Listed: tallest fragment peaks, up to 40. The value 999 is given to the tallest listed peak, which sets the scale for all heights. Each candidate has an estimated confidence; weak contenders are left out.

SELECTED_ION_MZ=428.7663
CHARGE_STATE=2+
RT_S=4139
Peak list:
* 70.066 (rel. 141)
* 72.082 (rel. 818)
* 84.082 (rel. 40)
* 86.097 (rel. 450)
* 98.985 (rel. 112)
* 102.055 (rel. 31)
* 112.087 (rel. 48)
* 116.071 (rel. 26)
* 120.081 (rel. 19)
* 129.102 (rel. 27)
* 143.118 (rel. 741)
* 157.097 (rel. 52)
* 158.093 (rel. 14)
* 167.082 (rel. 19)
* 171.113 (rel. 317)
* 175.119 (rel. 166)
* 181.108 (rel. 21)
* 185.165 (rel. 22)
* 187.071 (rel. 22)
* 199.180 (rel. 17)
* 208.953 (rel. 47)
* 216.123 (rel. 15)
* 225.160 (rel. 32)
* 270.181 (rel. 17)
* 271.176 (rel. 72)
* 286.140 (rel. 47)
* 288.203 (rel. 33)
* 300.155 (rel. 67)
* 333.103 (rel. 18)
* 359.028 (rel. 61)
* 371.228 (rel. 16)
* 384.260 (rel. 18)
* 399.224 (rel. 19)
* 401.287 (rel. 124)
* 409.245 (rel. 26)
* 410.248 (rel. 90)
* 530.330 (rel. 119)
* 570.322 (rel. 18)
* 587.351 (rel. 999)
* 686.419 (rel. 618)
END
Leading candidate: GIVGEIIR (98%)
Modifications: none; Chemical formula: C38H69N11O11; Precursor error: +0.3 ppm; Bond coverage: 6 of 7
Assignments: 72.082 (Imm-V), 86.097 (Imm-L/I), 102.055 (Imm-E), 112.087 (Imm-R-17), 129.102 (internal VG-28), 143.118 (a2), 157.097 (internal VG), 158.093 (y1-17), 171.113 (b2), 175.119 (y1), 187.071 (internal GE), 270.181 (b3), 271.176 (y2-17), 286.140 (internal VGE), 288.203 (y2), 300.155 (internal GEI), 384.260 (y3-17), 399.224 (internal IVGE), 401.287 (y3), 530.330 (y4), 570.322 (y5-17), 587.351 (y5), 686.419 (y6)

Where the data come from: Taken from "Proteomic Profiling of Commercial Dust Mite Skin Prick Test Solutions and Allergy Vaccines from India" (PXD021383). Recorded for this sample: extract: tryptic digest. Proteins were digested with trypsin. Instrument | Q Exactive.